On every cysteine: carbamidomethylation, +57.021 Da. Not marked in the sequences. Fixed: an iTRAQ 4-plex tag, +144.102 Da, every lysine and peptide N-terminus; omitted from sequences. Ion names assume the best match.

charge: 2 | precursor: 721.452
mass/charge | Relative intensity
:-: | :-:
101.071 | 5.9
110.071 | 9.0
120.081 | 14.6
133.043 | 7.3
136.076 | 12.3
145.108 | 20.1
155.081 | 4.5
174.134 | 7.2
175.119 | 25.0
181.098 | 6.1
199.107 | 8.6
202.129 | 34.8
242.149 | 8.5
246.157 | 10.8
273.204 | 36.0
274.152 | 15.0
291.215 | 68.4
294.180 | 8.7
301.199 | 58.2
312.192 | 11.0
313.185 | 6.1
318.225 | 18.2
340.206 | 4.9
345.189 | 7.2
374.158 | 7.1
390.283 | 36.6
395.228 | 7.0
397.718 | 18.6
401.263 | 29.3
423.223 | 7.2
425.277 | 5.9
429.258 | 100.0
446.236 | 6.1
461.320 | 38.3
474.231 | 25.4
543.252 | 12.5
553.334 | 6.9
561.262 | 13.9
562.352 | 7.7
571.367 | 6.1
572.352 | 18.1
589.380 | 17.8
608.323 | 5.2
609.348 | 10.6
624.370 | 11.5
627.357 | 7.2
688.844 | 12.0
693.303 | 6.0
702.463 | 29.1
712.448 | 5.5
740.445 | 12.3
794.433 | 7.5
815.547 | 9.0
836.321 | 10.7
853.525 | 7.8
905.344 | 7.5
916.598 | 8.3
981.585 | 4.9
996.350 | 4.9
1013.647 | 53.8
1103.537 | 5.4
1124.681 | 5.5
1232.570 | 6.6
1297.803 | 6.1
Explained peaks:
291.215 y1
390.283 y2
461.320 y3
589.380 y4
702.463 y5
815.547 y6
916.598 y7
1013.647 y8
202.129 b1
301.199 b2
429.258 b3
627.357 b5
740.445 b6
853.525 b7
981.585 b8
571.367 y4-H2O
572.352 y4-NH3
1124.681 y9-NH3
562.352 y9-H2O++
609.348 b5-H2O
174.134 a1
273.204 a2
401.263 a3
712.448 precursor-H2O++
181.098 internal PT-H2O
199.107 internal PT
242.149 internal LQ
294.180 internal PTI-H2O
312.192 internal PTI
313.185 internal LQA
425.277 internal PTIL
553.334 internal PTILQ
624.370 internal PTILQA
101.071 Imm-Q
145.108 tag ion
Ranking:
- GVQPTILQAVK 0.99
Modifications: only the fixed ones
Chemical formula: C60[13C]6H116N16[15N]2O17
Calculated mass: 1440.8908 Da
Explained intensity: 70%
From protein: Serine protease 52 (Prss52, Q9D9M0)
Residues: 189-199
Neutral mass: 1440.889 Da
Order not fixed by the main ion series: none

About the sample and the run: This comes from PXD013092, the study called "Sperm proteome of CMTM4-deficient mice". Sampled organism(s): Mus musculus. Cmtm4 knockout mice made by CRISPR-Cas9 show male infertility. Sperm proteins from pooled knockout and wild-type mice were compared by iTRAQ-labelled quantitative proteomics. Protein cleavage by trypsin. Note that the instrument was Q Exactive.